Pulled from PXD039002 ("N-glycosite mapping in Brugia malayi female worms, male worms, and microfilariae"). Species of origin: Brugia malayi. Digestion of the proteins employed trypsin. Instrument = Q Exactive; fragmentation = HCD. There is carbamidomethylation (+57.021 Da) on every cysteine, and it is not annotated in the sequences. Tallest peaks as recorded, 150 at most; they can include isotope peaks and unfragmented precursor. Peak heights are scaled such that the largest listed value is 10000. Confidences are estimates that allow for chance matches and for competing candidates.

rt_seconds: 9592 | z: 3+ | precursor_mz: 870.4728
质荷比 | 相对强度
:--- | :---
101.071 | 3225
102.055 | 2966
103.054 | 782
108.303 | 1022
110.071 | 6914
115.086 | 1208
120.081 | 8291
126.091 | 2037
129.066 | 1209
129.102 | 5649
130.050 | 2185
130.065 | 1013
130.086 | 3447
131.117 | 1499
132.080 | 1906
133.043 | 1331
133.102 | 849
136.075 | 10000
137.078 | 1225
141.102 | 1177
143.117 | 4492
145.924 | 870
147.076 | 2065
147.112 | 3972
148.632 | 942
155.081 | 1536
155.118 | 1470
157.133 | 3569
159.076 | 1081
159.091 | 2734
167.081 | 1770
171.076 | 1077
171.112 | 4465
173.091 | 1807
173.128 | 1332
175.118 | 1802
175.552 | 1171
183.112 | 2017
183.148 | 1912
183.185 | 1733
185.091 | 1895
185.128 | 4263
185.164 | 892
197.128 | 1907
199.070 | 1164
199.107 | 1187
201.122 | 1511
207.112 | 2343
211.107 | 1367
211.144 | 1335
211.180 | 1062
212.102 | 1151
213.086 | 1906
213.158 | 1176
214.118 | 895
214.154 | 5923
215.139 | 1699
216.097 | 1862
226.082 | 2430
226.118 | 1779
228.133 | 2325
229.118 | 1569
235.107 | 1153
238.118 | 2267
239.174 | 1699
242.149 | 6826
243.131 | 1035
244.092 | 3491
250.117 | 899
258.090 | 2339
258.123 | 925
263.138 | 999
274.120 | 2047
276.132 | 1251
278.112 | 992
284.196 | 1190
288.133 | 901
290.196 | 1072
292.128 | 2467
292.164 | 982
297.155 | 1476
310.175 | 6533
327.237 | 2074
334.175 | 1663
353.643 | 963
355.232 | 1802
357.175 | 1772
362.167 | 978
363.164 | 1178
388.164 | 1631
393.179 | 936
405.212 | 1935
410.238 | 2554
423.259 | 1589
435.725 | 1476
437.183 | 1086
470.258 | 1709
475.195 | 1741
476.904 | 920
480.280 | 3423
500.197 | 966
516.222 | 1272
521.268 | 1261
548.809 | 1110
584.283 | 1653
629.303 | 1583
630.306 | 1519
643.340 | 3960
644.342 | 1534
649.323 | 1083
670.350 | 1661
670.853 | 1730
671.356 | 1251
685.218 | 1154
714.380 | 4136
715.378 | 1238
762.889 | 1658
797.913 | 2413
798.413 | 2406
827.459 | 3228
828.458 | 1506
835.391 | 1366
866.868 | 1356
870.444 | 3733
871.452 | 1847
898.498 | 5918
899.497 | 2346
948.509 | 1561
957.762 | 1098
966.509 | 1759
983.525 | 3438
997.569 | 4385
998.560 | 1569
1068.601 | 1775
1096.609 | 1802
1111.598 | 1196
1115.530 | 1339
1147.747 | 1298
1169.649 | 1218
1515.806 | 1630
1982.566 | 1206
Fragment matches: 136.08 -> immonium Y, 242.15 -> b3, 310.18 -> y2, 214.15 -> a3, 898.50 -> y8, 129.10 -> y1-H2O, 997.57 -> y9, 185.13 -> b2, 714.38 -> y6, 147.11 -> y1, 643.34 -> y5, 157.13 -> a2, 130.09 -> y1-NH3, 983.53 -> b9, 480.28 -> y4, 827.46 -> y7, 101.07 -> immonium Q, 102.06 -> immonium E, 292.13 -> internal-AYG, 899.50 -> y8 iso1, 327.24 -> a4, 147.08 -> y2-NH3^2, 405.21 -> internal-LAYG, 355.23 -> b4, 1096.61 -> b10, 1068.60 -> y10, 357.18 -> internal-LNE, 966.51 -> b9-NH3, 470.26 -> internal-ILNE, 334.18 -> internal-YGI, 388.16 -> internal-LNC, 423.26 -> y3, 629.30 -> b6, 644.34 -> y5 iso1, 828.46 -> y7 iso1, 133.04 -> immonium C(cam), 516.22 -> internal-NCLQ, 715.38 -> y6 iso1, 137.08 -> immonium Y iso1, 1169.65 -> y11, 284.20 -> internal-VAL, 292.16 -> y2-H2O
Top candidate: IAGLNCLQILNETTAVALAYGIYK
Confidence: confident
Runners-up: nothing close
Mods: only the fixed ones; Elemental formula: C118H193N29O35S; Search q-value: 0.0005; Organism: Brugia malayi; Neutral mass: 2608.397 Da